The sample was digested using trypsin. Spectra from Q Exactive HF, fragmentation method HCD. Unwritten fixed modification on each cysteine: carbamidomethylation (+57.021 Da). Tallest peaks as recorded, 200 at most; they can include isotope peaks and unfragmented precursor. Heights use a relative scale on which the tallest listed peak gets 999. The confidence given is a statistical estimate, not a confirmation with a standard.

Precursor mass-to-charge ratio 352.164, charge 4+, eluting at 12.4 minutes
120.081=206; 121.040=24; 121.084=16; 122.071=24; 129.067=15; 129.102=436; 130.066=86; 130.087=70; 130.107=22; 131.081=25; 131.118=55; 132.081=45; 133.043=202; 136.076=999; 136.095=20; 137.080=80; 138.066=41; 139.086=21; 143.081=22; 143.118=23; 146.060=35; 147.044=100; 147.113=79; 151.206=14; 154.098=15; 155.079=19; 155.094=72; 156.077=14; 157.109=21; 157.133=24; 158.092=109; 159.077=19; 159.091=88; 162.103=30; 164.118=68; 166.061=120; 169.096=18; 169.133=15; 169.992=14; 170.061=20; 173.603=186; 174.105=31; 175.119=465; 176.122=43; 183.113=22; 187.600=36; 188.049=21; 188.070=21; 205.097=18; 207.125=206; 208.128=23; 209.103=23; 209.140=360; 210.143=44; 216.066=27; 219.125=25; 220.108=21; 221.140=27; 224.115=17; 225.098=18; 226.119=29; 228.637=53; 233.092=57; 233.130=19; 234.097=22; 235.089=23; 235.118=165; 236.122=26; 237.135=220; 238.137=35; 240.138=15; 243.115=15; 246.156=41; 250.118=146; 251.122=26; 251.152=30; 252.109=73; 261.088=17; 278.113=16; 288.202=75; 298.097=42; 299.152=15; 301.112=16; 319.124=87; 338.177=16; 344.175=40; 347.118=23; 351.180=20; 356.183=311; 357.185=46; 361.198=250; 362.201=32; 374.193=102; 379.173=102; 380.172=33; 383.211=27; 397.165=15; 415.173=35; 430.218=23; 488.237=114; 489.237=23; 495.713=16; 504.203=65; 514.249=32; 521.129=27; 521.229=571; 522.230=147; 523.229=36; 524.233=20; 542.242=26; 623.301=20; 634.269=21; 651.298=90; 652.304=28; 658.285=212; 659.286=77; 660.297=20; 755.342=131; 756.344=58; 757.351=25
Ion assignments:
175.119  y1 +R
361.198  y2 +W
521.229  y3 +C
658.285  y4 +H
755.342  y5 +P
237.135  b2 +HV
374.193  b3 +H
187.600  b3++
488.237  b4 +N
651.298  b5 +Y
157.109  y1-H2O
158.092  y1-NH3
344.175  y2-NH3
504.203  y3-NH3
219.125  b2-H2O
356.183  b3-H2O
634.269  b5-NH3
209.140  a2
623.301  a5
207.125  internal PH-CO
224.115  internal HN-CO
235.118  internal PH
250.118  internal NY-CO
252.109  internal HN
278.113  internal NY
298.097  internal HC
319.124  internal CW-CO
347.118  internal CW
351.180  internal VHN
415.173  internal HNY
133.043  imm(C(cam))
136.076  imm(Y)
159.091  imm(W)
137.080  imm(Y) 13C
176.122  y1 13C
208.128  internal PH-CO 13C
210.143  a2 13C
236.122  internal PH 13C
238.137  b2 13C
251.122  internal NY-CO 13C
357.185  b3-H2O 13C
362.201  y2 13C
489.237  b4 13C
522.230  y3 13C
523.229  y3 13C2
524.233  y3 13C3
652.304  b5 13C
659.286  y4 13C
756.344  y5 13C
757.351  y5 13C2
Interpretation: HVHNYPHCWR [99%]
Formula: C63H84N22O14S | Matched intensity: 67% | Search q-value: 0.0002 | Precursor neutral mass: 1404.627 Da